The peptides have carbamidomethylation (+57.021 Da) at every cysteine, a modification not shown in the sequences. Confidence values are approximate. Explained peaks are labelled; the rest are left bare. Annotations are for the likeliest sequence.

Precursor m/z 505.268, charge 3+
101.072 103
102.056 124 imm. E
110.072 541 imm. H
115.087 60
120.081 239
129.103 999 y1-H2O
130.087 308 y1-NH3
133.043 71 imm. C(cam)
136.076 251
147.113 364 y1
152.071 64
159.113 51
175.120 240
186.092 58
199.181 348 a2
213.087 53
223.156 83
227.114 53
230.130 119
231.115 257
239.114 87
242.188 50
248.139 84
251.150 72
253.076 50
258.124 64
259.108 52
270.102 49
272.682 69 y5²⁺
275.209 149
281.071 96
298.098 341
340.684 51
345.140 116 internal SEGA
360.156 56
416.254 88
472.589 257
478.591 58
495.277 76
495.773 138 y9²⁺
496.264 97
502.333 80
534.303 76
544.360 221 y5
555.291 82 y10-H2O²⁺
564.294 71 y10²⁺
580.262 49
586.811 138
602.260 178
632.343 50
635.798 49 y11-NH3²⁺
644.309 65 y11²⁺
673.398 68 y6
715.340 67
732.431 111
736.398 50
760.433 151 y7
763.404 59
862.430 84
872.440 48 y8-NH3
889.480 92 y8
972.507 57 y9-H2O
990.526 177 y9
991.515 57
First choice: LLCHTESEGALRK
Conf.: 0.90
PTMs: only the fixed ones
Chemical formula: C63H108N20O21S
Monoisotopic mass: 1512.7719 Da
Intensity explained: 49%
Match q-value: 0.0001
Protein's organism: Neurospora crassa

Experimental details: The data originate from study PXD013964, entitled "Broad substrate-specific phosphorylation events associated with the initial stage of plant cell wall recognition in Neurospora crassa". Taxonomy: Neurospora crassa. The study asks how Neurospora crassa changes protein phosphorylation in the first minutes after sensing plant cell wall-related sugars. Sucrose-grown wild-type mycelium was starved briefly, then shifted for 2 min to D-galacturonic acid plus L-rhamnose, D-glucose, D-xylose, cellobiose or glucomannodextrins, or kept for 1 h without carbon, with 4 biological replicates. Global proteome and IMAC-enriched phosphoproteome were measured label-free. Sample details: strain: FGSC 2489; genotype: wild type; medium: Vogel's salts, pre-grown on 2% sucrose; treatment: D-xylose; dose: 2 mM; time: 2 minute. The protease here was trypsin. Note that the instrument was Q Exactive.